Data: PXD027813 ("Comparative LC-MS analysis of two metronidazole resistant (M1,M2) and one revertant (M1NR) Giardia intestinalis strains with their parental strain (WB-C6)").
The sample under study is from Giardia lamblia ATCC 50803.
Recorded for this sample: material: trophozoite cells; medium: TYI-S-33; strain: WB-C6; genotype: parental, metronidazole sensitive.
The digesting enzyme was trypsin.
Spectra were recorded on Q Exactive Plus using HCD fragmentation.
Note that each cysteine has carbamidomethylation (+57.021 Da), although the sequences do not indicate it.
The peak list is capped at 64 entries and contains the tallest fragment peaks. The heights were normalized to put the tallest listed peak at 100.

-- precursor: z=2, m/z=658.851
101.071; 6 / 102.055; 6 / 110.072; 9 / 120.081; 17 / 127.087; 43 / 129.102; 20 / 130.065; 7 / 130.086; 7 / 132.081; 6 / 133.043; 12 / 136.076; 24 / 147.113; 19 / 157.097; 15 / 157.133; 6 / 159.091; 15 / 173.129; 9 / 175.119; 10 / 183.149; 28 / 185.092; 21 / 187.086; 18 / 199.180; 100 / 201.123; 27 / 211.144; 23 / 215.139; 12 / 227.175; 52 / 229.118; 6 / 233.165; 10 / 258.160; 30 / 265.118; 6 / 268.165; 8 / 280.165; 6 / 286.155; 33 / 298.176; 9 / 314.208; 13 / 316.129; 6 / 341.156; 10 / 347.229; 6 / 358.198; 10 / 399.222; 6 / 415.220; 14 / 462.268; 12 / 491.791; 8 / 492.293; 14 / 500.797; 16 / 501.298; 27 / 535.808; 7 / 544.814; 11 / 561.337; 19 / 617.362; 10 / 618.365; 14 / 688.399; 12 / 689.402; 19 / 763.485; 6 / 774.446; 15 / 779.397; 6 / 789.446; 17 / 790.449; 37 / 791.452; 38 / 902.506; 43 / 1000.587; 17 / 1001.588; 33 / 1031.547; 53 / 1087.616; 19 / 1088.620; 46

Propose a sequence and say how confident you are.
{"VWEGANVVSISR": 0.99}

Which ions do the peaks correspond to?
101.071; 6 ? / 102.055; 6 immonium E / 110.072; 9 ? / 120.081; 17 ? / 127.087; 43 ? / 129.102; 20 ? / 130.065; 7 ? / 130.086; 7 ? / 132.081; 6 ? / 133.043; 12 ? / 136.076; 24 ? / 147.113; 19 ? / 157.097; 15 ? / 157.133; 6 ? / 159.091; 15 immonium W / 173.129; 9 ? / 175.119; 10 y1 / 183.149; 28 ? / 185.092; 21 ? / 187.086; 18 ? / 199.180; 100 ? / 201.123; 27 ? / 211.144; 23 ? / 215.139; 12 ? / 227.175; 52 ? / 229.118; 6 ? / 233.165; 10 ? / 258.160; 30 a2 / 265.118; 6 ? / 268.165; 8 ? / 280.165; 6 ? / 286.155; 33 b2 / 298.176; 9 ? / 314.208; 13 ? / 316.129; 6 ? / 341.156; 10 ? / 347.229; 6 ? / 358.198; 10 ? / 399.222; 6 ? / 415.220; 14 ? / 462.268; 12 y4 / 491.791; 8 ? / 492.293; 14 ? / 500.797; 16 ? / 501.298; 27 ? / 535.808; 7 ? / 544.814; 11 ? / 561.337; 19 y5 / 617.362; 10 ? / 618.365; 14 ? / 688.399; 12 ? / 689.402; 19 ? / 763.485; 6 ? / 774.446; 15 y7 / 779.397; 6 ? / 789.446; 17 ? / 790.449; 37 ? / 791.452; 38 ? / 902.506; 43 y9 / 1000.587; 17 ? / 1001.588; 33 ? / 1031.547; 53 y10 / 1087.616; 19 ? / 1088.620; 46 ?

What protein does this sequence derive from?
nucleoside-diphosphate kinase (GL50803_0011301, A8BMG9, Giardia intestinalis), residues 76 to 87.

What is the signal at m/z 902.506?
For m/z 902.506, the assignment is y9: the last 9 residues (GANVVSISR), charge 1+.

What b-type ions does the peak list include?
b2.